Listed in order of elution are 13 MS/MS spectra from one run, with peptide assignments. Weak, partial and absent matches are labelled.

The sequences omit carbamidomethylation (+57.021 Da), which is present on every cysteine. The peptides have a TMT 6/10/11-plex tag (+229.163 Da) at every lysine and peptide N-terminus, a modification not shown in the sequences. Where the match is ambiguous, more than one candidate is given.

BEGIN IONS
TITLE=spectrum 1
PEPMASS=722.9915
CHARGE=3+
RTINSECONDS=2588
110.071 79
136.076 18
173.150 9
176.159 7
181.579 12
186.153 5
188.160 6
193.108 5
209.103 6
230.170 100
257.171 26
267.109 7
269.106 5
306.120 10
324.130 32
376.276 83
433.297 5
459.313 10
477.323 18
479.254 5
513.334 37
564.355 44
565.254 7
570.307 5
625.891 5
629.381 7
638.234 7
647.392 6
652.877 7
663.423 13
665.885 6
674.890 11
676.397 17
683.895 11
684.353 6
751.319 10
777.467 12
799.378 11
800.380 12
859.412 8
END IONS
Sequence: M(ox)EQNDM(ox)SNS(ph)LYHK
Estimated probability: 50%
Other candidates: M(ox)EQNDM(ox)S(ph)NSLYHK, probability 40%
From protein: Ubiquitin carboxyl-terminal hydrolase 2, putative (PF3D7_0516700, Q8I3U1)
Neutral mass: 2165.953 Da
Ion assignments (top candidate):
| m/z | ion |
|---|---|
| 376.276 | y1 |
| 513.334 | y2 |
| 257.171 | y2^2 |
| 676.397 | y3 |
| 570.307 | b3-CH4SO |
| 684.353 | b4-CH4SO |
| 799.378 | b5-CH4SO |
| 110.071 | immonium H |
| 136.076 | immonium Y |
| 230.170 | tag ion |

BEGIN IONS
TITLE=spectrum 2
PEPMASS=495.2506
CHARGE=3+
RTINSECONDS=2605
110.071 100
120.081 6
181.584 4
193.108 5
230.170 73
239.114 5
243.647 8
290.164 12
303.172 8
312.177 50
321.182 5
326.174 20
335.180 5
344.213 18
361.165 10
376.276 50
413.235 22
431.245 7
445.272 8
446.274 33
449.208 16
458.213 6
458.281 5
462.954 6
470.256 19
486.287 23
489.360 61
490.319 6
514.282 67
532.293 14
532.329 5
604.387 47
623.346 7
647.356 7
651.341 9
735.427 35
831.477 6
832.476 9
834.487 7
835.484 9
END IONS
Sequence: NST(ph)HMDLK
Estimated probability: 70%
Other candidates: NS(ph)THMDLK, probability 30%
From protein: Guanidine nucleotide exchange factor (PF3D7_0508500, Q8I418)
Neutral mass: 1482.730 Da
Ion assignments (top candidate):
| m/z | ion |
|---|---|
| 376.276 | y1 |
| 489.360 | y2 |
| 604.387 | y3 |
| 735.427 | y4 |
| 344.213 | b1 |
| 431.245 | b2 |
| 413.235 | b2-H2O |
| 514.282 | b3-H3PO4 |
| 651.341 | b4-H3PO4 |
| 326.174 | b4-H3PO4^2 |
| 449.208 | b6-H3PO4^2 |
| 110.071 | immonium H |
| 230.170 | tag ion |

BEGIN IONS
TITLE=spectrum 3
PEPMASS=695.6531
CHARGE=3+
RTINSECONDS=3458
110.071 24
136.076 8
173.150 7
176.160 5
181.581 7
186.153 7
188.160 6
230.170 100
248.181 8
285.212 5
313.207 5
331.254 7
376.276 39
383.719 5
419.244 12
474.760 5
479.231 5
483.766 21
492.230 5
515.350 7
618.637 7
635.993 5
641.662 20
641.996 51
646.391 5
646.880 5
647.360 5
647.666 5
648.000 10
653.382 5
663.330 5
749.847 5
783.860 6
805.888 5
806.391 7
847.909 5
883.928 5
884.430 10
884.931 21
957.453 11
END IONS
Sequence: M(ox)LS(ph)ESMDESSMRK
Estimated probability: 50%
Other candidates: M(ox)LSES(ph)MDESSMRK, probability 35%
Neutral mass: 2083.937 Da
Ion assignments (top candidate):
| m/z | ion |
|---|---|
| 376.276 | y1 |
| 419.244 | y5^2 |
| 483.766 | y6^2 |
| 515.350 | y2-NH3 |
| 646.391 | y3-NH3 |
| 474.760 | y6-H2O^2 |
| 805.888 | y12-H3PO4^2 |
| 230.170 | tag ion |
| 806.391 | y12-H3PO4^2 13C |

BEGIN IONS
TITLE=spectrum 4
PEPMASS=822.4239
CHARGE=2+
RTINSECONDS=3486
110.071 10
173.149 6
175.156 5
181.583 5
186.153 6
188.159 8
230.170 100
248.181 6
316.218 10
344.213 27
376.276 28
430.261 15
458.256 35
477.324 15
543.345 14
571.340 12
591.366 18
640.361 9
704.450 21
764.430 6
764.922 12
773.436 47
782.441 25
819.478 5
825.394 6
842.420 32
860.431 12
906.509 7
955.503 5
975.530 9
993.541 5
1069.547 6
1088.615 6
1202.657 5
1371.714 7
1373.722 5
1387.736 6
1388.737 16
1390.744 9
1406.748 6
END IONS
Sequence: NNIS(ph)SDINTK
Estimated probability: 95%
From protein: DNA-directed RNA polymerase subunit (PF3D7_0318200, O77375)
Neutral mass: 1642.833 Da
Ion assignments:
| m/z | ion |
|---|---|
| 376.276 | y1 |
| 477.324 | y2 |
| 591.366 | y3 |
| 704.450 | y4 |
| 819.478 | y5 |
| 906.509 | y6 |
| 344.213 | b1 |
| 458.256 | b2 |
| 571.340 | b3 |
| 975.530 | y7-H3PO4 |
| 1088.615 | y8-H3PO4 |
| 1202.657 | y9-H3PO4 |
| 640.361 | b4-H3PO4 |
| 842.420 | b6-H3PO4 |
| 955.503 | b7-H3PO4 |
| 1069.547 | b8-H3PO4 |
| 316.218 | a1 |
| 430.261 | a2 |
| 543.345 | a3 |
| 773.436 | precursor-H3PO4^2 |
| 230.170 | tag ion |

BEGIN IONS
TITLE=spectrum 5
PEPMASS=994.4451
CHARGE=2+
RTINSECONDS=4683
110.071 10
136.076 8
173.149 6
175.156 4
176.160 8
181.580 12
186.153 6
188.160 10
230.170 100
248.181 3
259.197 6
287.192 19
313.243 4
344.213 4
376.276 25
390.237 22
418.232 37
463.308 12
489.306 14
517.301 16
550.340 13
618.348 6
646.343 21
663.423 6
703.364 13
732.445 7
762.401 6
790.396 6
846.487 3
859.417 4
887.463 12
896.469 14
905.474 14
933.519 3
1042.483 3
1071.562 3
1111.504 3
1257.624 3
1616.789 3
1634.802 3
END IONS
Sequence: GMVEGSS(ph)SNS(ph)LSSK
Estimated probability: 90%
From protein: glutamate--cysteine ligase (PF3D7_0918900, Q8I2W4)
Neutral mass: 1986.876 Da
Ion assignments:
| m/z | ion |
|---|---|
| 376.276 | y1 |
| 463.308 | y2 |
| 550.340 | y3 |
| 663.423 | y4 |
| 287.192 | b1 |
| 418.232 | b2 |
| 517.301 | b3 |
| 646.343 | b4 |
| 703.364 | b5 |
| 790.396 | b6 |
| 732.445 | y5-H3PO4 |
| 846.487 | y6-H3PO4 |
| 933.519 | y7-H3PO4 |
| 859.417 | b7-H3PO4 |
| 259.197 | a1 |
| 390.237 | a2 |
| 489.306 | a3 |
| 618.348 | a4 |
| 762.401 | a6 |
| 230.170 | tag ion |

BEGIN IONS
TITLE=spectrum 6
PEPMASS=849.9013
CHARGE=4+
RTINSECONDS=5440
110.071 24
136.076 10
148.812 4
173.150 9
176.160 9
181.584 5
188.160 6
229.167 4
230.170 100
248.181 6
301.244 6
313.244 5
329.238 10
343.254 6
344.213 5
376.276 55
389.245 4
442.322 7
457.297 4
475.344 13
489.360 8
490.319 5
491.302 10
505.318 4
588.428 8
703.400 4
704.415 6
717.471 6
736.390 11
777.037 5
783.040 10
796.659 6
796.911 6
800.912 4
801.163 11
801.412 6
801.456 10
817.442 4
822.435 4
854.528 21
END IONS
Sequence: VLFDS(ph)S(ph)SEREDDEKDGDHEIVK
Estimated probability: 35%
Other candidates: VLFDS(ph)SS(ph)EREDDEKDGDHEIVK, probability 30%; VLFDSS(ph)S(ph)EREDDEKDGDHEIVK, probability 25%
From protein: ATP-dependent RNA helicase DDX60, putative (PF3D7_0903400, Q8I3B4)
Neutral mass: 3395.576 Da
Ion assignments (top candidate):
| m/z | ion |
|---|---|
| 376.276 | y1 |
| 475.344 | y2 |
| 588.428 | y3 |
| 717.471 | y4 |
| 854.528 | y5 |
| 329.238 | b1 |
| 442.322 | b2 |
| 704.415 | b4 |
| 301.244 | a1 |
| 110.071 | immonium H |
| 230.170 | tag ion |

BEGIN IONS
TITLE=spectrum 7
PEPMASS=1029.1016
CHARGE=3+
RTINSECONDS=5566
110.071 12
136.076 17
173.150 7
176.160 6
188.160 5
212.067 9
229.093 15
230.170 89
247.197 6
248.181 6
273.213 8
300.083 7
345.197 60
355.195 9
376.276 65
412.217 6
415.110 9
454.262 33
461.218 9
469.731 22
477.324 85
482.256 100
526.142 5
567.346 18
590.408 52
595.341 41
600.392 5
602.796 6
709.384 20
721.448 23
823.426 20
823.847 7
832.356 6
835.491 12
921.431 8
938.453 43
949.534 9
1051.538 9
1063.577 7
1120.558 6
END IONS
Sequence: DHINNDLS(ph)EDS(ph)DDYNNNMLTK
Estimated probability: 55%
Other candidates: DHINNDLS(ph)EDSDDY(ph)NNNMLTK, probability 25%; DHINNDLSEDS(ph)DDY(ph)NNNMLTK, probability 15%
From protein: DNA replication ATP-dependent helicase/nuclease DNA2, putative (PF3D7_1106700, Q8IIT6)
Neutral mass: 3084.283 Da
Ion assignments (top candidate):
| m/z | ion |
|---|---|
| 376.276 | y1 |
| 477.324 | y2 |
| 590.408 | y3 |
| 721.448 | y4 |
| 835.491 | y5 |
| 949.534 | y6 |
| 1063.577 | y7 |
| 345.197 | b1 |
| 482.256 | b2 |
| 595.341 | b3 |
| 709.384 | b4 |
| 355.195 | b4^2 |
| 823.426 | b5 |
| 412.217 | b5^2 |
| 938.453 | b6 |
| 469.731 | b6^2 |
| 1051.538 | b7 |
| 921.431 | b6-NH3 |
| 461.218 | b6-NH3^2 |
| 1120.558 | b8-H3PO4 |
| 454.262 | a2 |
| 567.346 | a3 |
| 229.093 | internal NN |
| 110.071 | immonium H |
| 136.076 | immonium Y |
| 230.170 | tag ion |

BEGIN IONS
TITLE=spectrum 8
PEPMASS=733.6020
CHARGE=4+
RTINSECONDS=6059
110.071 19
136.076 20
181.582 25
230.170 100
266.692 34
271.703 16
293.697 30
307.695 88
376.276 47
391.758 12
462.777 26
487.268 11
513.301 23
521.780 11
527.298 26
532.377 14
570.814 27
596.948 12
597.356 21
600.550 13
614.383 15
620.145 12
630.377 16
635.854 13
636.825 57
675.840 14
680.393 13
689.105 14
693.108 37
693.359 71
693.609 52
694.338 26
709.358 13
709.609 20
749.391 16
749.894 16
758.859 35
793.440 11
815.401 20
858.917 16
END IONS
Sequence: RLDM(ox)LNESLEDTES(ph)YYDRK
Estimated probability: 95%
From protein: Regulator of nonsense transcripts 1, putative (PF3D7_1005500, A0A143ZY29)
Neutral mass: 2930.379 Da
Ion assignments:
| m/z | ion |
|---|---|
| 376.276 | y1 |
| 532.377 | y2 |
| 266.692 | y2^2 |
| 487.268 | y5^2 |
| 614.383 | b3 |
| 307.695 | b3^2 |
| 630.377 | y3-NH3 |
| 793.440 | y4-NH3 |
| 521.780 | y6-H3PO4^2 |
| 636.825 | y8-H3PO4^2 |
| 694.338 | y9-H3PO4^2 |
| 758.859 | y10-H3PO4^2 |
| 815.401 | y11-H3PO4^2 |
| 858.917 | y12-H3PO4^2 |
| 597.356 | b3-NH3 |
| 136.076 | immonium Y |
| 230.170 | tag ion |

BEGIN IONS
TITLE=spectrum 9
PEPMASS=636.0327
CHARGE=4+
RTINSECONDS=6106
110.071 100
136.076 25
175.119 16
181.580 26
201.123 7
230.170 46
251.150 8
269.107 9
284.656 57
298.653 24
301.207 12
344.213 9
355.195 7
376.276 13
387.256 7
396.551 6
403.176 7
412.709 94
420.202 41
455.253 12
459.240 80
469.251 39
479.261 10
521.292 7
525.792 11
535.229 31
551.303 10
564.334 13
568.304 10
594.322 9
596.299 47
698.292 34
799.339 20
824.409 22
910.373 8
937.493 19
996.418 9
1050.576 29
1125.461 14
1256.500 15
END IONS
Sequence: NDHIDLLHMES(ph)QTYDNMR
Estimated probability: 99%
From protein: WD repeat-containing protein, putative (PF3D7_1228800, Q8I5D0)
Neutral mass: 2540.102 Da
Ion assignments:
| m/z | ion |
|---|---|
| 175.119 | y1 |
| 420.202 | y3 |
| 535.229 | y4 |
| 698.292 | y5 |
| 799.339 | y6 |
| 344.213 | b1 |
| 459.240 | b2 |
| 596.299 | b3 |
| 298.653 | b3^2 |
| 355.195 | b4^2 |
| 824.409 | b5 |
| 412.709 | b5^2 |
| 937.493 | b6 |
| 469.251 | b6^2 |
| 1050.576 | b7 |
| 525.792 | b7^2 |
| 594.322 | b8^2 |
| 396.551 | b8^3 |
| 403.176 | y3-NH3 |
| 910.373 | y7-NH3 |
| 996.418 | y8-H3PO4 |
| 1125.461 | y9-H3PO4 |
| 1256.500 | y10-H3PO4 |
| 568.304 | a3 |
| 251.150 | internal HI |
| 269.107 | internal HM |
| 479.261 | internal HIDL |
| 110.071 | immonium H |
| 136.076 | immonium Y |
| 230.170 | tag ion |

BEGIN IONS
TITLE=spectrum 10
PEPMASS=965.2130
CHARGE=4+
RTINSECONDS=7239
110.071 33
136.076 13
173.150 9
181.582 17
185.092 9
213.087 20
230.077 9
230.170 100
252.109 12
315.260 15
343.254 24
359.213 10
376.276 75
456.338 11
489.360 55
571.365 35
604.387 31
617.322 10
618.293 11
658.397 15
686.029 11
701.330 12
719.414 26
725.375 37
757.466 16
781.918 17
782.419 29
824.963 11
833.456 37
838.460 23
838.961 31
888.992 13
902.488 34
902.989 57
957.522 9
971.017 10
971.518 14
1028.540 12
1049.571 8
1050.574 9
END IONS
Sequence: LIDSVYEERDIIQHNTNDDNS(ph)LMNDDIK
Estimated probability: 55%
Other candidates: LIDSVYEERDIIQHNT(ph)NDDNSLMNDDIK, probability 40%
From protein: Vacuolar fusion protein MON1, putative (PF3D7_1352800, Q8IDH2)
Neutral mass: 3856.823 Da
Ion assignments (top candidate):
| m/z | ion |
|---|---|
| 376.276 | y1 |
| 489.360 | y2 |
| 604.387 | y3 |
| 719.414 | y4 |
| 833.456 | y5 |
| 343.254 | b1 |
| 456.338 | b2 |
| 571.365 | b3 |
| 658.397 | b4 |
| 757.466 | b5 |
| 1049.571 | b7 |
| 725.375 | b10^2 |
| 781.918 | b11^2 |
| 838.460 | b12^2 |
| 902.488 | b13^2 |
| 971.017 | b14^2 |
| 315.260 | a1 |
| 230.077 | internal ND |
| 252.109 | internal HN |
| 110.071 | immonium H |
| 136.076 | immonium Y |
| 230.170 | tag ion |
| 782.419 | b11^2 13C |
| 838.961 | b12^2 13C |
| 902.989 | b13^2 13C |
| 971.518 | b14^2 13C |
| 1050.574 | b7 13C |

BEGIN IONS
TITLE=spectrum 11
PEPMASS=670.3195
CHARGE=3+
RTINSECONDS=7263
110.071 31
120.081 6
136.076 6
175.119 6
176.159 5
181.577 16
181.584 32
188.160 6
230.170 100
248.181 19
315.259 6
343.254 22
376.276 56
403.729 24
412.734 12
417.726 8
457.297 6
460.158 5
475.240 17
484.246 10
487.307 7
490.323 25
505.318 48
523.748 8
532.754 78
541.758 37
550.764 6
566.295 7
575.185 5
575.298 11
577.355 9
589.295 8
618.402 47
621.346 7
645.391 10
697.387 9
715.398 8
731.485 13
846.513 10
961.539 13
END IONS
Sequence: LFSS(ph)S(ph)HDDILEK
Estimated probability: 95%
From protein: Phosphatidylinositol 4-kinase, putative (PF3D7_0419900, B9ZSJ6)
Neutral mass: 2007.937 Da
Ion assignments:
| m/z | ion |
|---|---|
| 376.276 | y1 |
| 505.318 | y2 |
| 618.402 | y3 |
| 731.485 | y4 |
| 846.513 | y5 |
| 961.539 | y6 |
| 343.254 | b1 |
| 490.323 | b2 |
| 577.355 | b3 |
| 487.307 | y2-H2O |
| 315.259 | a1 |
| 110.071 | immonium H |
| 120.081 | immonium F |
| 230.170 | tag ion |

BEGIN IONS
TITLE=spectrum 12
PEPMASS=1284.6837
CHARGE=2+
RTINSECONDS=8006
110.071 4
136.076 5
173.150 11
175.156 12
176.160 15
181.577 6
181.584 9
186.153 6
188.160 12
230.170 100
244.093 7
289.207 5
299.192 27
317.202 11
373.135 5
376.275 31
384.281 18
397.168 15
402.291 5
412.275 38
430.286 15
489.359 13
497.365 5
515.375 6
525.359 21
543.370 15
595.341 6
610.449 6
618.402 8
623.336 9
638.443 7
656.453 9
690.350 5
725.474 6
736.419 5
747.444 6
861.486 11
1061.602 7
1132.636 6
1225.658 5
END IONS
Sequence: S(ph)ILISQNEEIASLNEELK
Estimated probability: 99%
From protein: Uncharacterized protein (PF3D7_1227700, Q8I5E1)
Neutral mass: 2567.353 Da
Ion assignments:
| m/z | ion |
|---|---|
| 376.275 | y1 |
| 489.359 | y2 |
| 618.402 | y3 |
| 747.444 | y4 |
| 861.486 | y5 |
| 1061.602 | y7 |
| 1132.636 | y8 |
| 397.168 | b1 |
| 623.336 | b3 |
| 736.419 | b4 |
| 412.275 | b2-H3PO4 |
| 525.359 | b3-H3PO4 |
| 638.443 | b4-H3PO4 |
| 725.474 | b5-H3PO4 |
| 1225.658 | b9-H3PO4 |
| 595.341 | a3 |
| 373.135 | internal NEE |
| 230.170 | tag ion |

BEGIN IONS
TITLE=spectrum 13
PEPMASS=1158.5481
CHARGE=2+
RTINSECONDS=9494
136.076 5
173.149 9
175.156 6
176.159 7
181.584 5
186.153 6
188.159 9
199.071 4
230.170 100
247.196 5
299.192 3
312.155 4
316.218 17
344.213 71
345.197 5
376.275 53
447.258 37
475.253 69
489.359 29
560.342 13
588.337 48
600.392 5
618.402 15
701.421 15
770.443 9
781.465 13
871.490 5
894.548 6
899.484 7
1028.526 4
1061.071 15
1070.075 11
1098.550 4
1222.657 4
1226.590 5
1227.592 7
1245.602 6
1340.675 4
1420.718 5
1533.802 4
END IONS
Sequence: NMLLS(ph)EES(ph)ELYEIK
Estimated probability: 99%
From protein: Uncharacterized protein (PF3D7_1003000, Q8IK06)
Neutral mass: 2315.082 Da
Ion assignments:
| m/z | ion |
|---|---|
| 376.275 | y1 |
| 489.359 | y2 |
| 618.402 | y3 |
| 781.465 | y4 |
| 894.548 | y5 |
| 344.213 | b1 |
| 475.253 | b2 |
| 588.337 | b3 |
| 701.421 | b4 |
| 600.392 | y3-H2O |
| 770.443 | b5-H3PO4 |
| 899.484 | b6-H3PO4 |
| 1028.526 | b7-H3PO4 |
| 316.218 | a1 |
| 447.258 | a2 |
| 560.342 | a3 |
| 136.076 | immonium Y |
| 230.170 | tag ion |

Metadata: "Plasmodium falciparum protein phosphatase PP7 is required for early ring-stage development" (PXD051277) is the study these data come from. Sampled organism(s): Plasmodium falciparum 3D7. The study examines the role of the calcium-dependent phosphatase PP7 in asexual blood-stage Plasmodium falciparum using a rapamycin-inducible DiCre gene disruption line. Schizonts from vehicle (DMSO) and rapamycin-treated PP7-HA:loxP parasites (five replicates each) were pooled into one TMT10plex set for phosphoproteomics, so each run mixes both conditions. Conditions of this sample: strain: 3D7 DiCre PP7-HA:loxP; material: schizonts (saponin-lysed parasite pellet); medium: RPMI 1640 with Albumax II in human erythrocytes; extract: SMOAC phosphopeptide enrichment, basic reversed-phase fractionation; tmt channels: vehicle (DMSO) vs rapamycin-induced PP7 disruption, 5 each; fraction: fraction 4. Protein digestion was performed with trypsin. Spectra were recorded on Orbitrap Eclipse using HCD fragmentation.